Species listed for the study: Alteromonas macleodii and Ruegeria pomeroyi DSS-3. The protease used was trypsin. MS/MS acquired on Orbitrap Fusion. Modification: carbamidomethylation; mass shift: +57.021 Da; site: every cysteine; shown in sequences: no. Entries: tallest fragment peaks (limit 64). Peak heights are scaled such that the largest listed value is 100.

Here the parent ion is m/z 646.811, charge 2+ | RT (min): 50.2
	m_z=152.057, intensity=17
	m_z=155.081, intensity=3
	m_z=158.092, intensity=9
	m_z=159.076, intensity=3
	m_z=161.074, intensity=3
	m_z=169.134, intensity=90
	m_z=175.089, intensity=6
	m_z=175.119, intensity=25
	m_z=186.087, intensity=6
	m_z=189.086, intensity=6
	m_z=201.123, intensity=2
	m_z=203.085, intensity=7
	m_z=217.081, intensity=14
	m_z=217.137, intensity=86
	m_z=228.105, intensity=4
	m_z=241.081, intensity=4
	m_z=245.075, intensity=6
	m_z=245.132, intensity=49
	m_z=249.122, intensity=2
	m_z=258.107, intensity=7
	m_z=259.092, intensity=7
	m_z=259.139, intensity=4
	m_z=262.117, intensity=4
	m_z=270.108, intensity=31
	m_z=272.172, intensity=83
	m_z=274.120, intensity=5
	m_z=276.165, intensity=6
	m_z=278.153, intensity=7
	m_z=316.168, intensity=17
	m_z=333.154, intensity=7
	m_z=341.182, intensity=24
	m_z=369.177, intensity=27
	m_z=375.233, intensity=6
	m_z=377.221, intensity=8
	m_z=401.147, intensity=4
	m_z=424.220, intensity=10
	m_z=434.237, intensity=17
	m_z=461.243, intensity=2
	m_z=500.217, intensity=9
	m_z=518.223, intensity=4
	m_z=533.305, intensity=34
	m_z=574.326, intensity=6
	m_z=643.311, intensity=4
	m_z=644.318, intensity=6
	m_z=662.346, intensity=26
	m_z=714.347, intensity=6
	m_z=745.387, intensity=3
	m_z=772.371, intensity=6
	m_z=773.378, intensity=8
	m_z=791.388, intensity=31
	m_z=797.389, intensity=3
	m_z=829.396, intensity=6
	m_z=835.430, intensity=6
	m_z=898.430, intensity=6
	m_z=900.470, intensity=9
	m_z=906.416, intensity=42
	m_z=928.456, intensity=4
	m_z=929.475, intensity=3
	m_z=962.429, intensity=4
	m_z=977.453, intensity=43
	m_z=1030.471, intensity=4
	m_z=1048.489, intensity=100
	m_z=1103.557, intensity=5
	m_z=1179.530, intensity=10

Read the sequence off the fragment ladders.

The neutral mass is 1291.607 Da for the 2+ precursor at m/z 646.811.

y ladder as read from the C-terminus, with water plus a proton (19.018) as the base:
y1 175.119: +156.101 = R
y2 276.165: +101.046 = T
y3 375.233: +99.068 = V
y5 533.305: +158.072 = tentatively A + S, or G + T, order unknown
y6 662.346: +129.041 = E
y7 791.388: +129.042 = E
y8 906.416: +115.028 = D
y9 977.453: +71.037 = A
y10 1048.489: +71.036 = A
y11 1179.530: +131.041 = M
Taking the last y ion from MH+ leaves 113.08 = L/I

b-ion series, N-terminus onward, starting at 1.007 (a proton):
b2 245.132: +244.125 = tentatively F + P, or L/I + M, order unknown
b3 316.168: +71.036 = A

That gives LMAADEE[158.072]VTR; these steps do not settle the rest. Any L could be I.

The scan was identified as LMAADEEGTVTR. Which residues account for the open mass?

Gap 158.072 -> GT (158.069)
The whole peptide comes to 1291.608 Da, against 1291.607 measured.

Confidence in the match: 99%
Annotation:
y1: 175.119
y2: 276.165
y3: 375.233
y5: 533.305
y6: 662.346
y7: 791.388
y8: 906.416
y9: 977.453
y10: 1048.489
y11: 1179.530
b2: 245.132
b3: 316.168
y1-NH3: 158.092
y2-NH3: 259.139
y7-H2O: 773.378
y10-H2O: 1030.471
a2: 217.137
GT internal: 159.076
MA-CO internal: 175.089
TV internal: 201.123
MA internal: 203.085
DE-CO internal: 217.081
EE-H2O internal: 241.081
DE internal: 245.075
AAD internal: 258.107
EE internal: 259.092
MAA internal: 274.120